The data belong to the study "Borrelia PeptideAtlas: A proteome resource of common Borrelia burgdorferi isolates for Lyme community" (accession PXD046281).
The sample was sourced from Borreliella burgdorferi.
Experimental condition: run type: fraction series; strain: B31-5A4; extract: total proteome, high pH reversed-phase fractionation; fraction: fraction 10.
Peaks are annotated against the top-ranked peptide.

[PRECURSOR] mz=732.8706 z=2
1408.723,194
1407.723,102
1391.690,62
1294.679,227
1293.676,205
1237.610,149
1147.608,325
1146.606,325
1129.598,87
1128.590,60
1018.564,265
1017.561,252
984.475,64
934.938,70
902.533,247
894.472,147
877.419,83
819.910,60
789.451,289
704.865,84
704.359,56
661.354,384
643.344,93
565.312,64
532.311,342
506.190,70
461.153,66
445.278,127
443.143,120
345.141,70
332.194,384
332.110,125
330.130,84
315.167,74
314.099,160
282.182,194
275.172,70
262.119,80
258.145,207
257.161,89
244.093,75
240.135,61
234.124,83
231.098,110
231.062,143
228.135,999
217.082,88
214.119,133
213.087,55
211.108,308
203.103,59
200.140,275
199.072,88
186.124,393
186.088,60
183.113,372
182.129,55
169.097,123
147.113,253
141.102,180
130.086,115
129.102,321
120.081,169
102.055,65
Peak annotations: no ion series assigned
Call: not identified